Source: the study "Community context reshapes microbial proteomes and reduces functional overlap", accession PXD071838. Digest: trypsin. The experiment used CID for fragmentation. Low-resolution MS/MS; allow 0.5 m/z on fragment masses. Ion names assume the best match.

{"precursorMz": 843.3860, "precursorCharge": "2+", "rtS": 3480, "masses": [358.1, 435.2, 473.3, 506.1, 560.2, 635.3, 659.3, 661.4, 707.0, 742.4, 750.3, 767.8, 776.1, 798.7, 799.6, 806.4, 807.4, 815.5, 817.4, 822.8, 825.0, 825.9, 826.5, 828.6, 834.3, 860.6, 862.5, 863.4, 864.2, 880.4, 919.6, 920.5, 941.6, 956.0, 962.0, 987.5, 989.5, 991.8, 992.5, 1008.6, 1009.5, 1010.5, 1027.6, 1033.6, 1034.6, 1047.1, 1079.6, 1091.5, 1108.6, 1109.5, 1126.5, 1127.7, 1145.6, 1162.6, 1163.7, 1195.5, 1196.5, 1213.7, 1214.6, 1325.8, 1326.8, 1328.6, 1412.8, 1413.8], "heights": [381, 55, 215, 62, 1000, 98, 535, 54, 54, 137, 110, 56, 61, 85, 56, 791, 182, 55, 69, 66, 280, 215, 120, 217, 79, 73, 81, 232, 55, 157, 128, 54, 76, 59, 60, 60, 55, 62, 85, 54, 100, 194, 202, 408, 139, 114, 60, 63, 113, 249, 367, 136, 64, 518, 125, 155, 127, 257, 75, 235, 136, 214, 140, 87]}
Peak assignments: 358.1 -> y3, 473.3 -> y4, 560.2 -> y5, 659.3 -> y6, 806.4 -> y7, 919.6 -> y8, 1033.6 -> y9, 1162.6 -> y10, 1325.8 -> y11, 1412.8 -> y12, 707.0 -> y12(2+), 742.4 -> y13(2+), 880.4 -> b8, 1027.6 -> b9, 1126.5 -> b10, 1213.7 -> b11, 1328.6 -> b12, 1145.6 -> y10-NH3, 506.1 -> b5-H2O, 635.3 -> b6-H2O, 750.3 -> b7-NH3, 862.5 -> b8-H2O, 863.4 -> b8-NH3, 1009.5 -> b9-H2O, 1010.5 -> b9-NH3, 1108.6 -> b10-H2O, 1109.5 -> b10-NH3, 1195.5 -> b11-H2O, 807.4 -> y7 isotope, 864.2 -> b8-NH3 isotope, 920.5 -> y8 isotope, 1034.6 -> y9 isotope, 1127.7 -> b10 isotope, 1163.7 -> y10 isotope, 1214.6 -> b11 isotope, 1326.8 -> y11 isotope, 1413.8 -> y12 isotope
Ranking: {"SDASYENLFVSDPNK": "high, 99%"}
Molecular formula: C73H108N18O28 | Calculated mass: 1684.7580 Da | Bonds covered: 11 of 14 | Taxon: Butyrivibrio fibrisolvens | Neutral mass: 1684.757 Da